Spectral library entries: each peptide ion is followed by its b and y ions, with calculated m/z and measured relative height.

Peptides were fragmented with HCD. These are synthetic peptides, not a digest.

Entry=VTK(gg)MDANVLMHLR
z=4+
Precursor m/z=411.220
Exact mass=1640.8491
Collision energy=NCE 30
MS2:
556.302 ... 1000 = y4
669.386 ... 940 = y5
425.262 ... 550 = y3
201.123 ... 210 = b2
175.119 ... 190 = y1
335.197 ... 170 = y5(2+)
288.203 ... 160 = y2
768.455 ... 150 = y6
213.135 ... 130 = y3(2+)
278.655 ... 130 = y4(2+)
384.731 ... 130 = y6(2+)
441.753 ... 110 = y7(2+)
600.305 ... 110 = y10(2+)
477.271 ... 100 = y8(2+)
534.785 ... 100 = y9(2+)
882.498 ... 80 = y7
874.409 ... 50 = b7
1068.562 ... 50 = y9
443.261 ... 40 = b3
953.535 ... 40 = y8
489.920 ... 30 = b12(3+)
514.934 ... 30 = y12(3+)
760.366 ... 30 = b6

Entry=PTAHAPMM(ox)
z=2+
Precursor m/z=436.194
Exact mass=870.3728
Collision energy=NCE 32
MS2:
166.053 ... 1000 = y1
478.241 ... 710 = b5
394.146 ... 670 = y3
297.094 ... 330 = y2
407.204 ... 290 = b4
288.150 ... 210 = b6(2+)
465.184 ... 180 = y4
575.294 ... 130 = b6
706.334 ... 120 = b7
774.327 ... 110 = y7
199.108 ... 90 = b2
239.624 ... 80 = b5(2+)
270.145 ... 40 = b3
353.671 ... 40 = b7(2+)
673.280 ... 40 = y6
602.242 ... 30 = y5

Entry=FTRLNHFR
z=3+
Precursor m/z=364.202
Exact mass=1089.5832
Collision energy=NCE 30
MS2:
472.265 ... 1000 = y7(2+)
322.187 ... 570 = y2
175.119 ... 330 = y1
230.127 ... 240 = y3(2+)
459.246 ... 220 = y3
405.224 ... 150 = b3
421.741 ... 150 = y6(2+)
632.352 ... 140 = b5
573.289 ... 110 = y4
686.373 ... 110 = y5
518.309 ... 50 = b4
769.410 ... 40 = b6
249.123 ... 30 = b2
385.209 ... 30 = b6(2+)
203.116 ... 20 = b3(2+)
287.148 ... 20 = y4(2+)
343.690 ... 20 = y5(2+)

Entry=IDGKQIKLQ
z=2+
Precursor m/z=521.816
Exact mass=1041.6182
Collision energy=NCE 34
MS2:
147.076 ... 1000 = y1
465.274 ... 620 = y8(2+)
407.761 ... 580 = y7(2+)
260.160 ... 380 = y2
388.255 ... 380 = y3
629.398 ... 340 = y5
542.293 ... 290 = b5
501.340 ... 280 = y4
229.118 ... 220 = b2
929.541 ... 210 = y8
783.472 ... 200 = b7
814.515 ... 190 = y7
655.377 ... 170 = b6
896.556 ... 150 = b8
379.250 ... 90 = y6(2+)
448.782 ... 70 = b8(2+)
414.235 ... 60 = b4
392.240 ... 50 = b7(2+)
286.140 ... 40 = b3
757.493 ... 40 = y6